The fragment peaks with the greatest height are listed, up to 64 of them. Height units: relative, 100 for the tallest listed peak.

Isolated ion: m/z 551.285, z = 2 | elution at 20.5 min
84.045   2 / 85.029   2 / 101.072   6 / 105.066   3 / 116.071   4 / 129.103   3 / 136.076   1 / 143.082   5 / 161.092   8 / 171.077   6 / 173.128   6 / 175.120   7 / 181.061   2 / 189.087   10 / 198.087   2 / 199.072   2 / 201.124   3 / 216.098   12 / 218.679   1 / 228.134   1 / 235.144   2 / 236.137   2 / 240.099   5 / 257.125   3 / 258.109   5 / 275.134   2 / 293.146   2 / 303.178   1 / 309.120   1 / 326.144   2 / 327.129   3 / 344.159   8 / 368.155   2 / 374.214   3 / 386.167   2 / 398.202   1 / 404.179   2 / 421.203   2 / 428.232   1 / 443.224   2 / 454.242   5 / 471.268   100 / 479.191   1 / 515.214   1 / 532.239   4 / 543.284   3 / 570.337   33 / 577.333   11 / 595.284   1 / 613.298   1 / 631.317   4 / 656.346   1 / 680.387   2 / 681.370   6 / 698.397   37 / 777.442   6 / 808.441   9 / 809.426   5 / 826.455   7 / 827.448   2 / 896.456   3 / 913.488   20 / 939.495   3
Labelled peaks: y1 (175.120) | y2 (303.178) | y3 (374.214) | y4 (471.268) | y5 (570.337) | y6 (698.397) | y7 (826.455) | y8 (913.488) | b2 (189.087) | b4 (404.179) | b5 (532.239) | y4-NH3 (454.242) | y6-NH3 (681.370) | y7-NH3 (809.426) | y8-NH3 (896.456) | b2-H2O (171.077) | b3-H2O (258.109) | b4-H2O (386.167) | b5-NH3 (515.214) | b6-H2O (613.298) | a2 (161.092) | int. SQ-H2O (198.087) | int. SQ (216.098) | int. QV (228.134) | int. QQ (257.125) | int. SQQ-H2O (326.144) | int. SQQ (344.159) | int. SQQV (443.224) | Q-NH3 immonium (84.045) | Q immonium (101.072)
Candidates, best first:
1) STSQQVPAQR (prob. 99%)
PTMs: none
Monoisotopic mass: 1100.5574 Da
Neutral mass: 1100.555 Da
Residues the ladder does not order: S1-T2

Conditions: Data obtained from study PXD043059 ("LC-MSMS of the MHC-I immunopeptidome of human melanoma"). Organism: Homo sapiens. The sample: extract: MHC class I immunoprecipitated peptides. Protease digestion: not performed. Note that the instrument was orbitrap.